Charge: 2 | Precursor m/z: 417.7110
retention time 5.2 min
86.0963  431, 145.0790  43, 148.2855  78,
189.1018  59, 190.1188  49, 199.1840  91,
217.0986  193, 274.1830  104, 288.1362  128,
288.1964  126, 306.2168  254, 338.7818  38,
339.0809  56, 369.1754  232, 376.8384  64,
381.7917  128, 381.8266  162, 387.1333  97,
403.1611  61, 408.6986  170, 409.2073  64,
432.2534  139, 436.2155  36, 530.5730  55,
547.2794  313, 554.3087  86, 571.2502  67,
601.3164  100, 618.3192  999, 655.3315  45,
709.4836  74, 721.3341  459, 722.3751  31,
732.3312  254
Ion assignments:
imm(L/I): 86.0963
a2: 189.1018
b2: 217.0986
y2: 274.1830
b3: 288.1362
b4: 403.1611
precursor-H2O²⁺: 408.6986
y4: 432.2534
y5: 547.2794
y6: 618.3192
y7: 721.3341
Rank 1: LCADASVR (prob. 0.99)
Modified residues: none | Chemical formula: C33H59N11O12S | Precursor mass error: +1.1 ppm | Precursor neutral mass: 833.407 Da

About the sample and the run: Digestion enzyme: trypsin. Fragmentation mode: CID.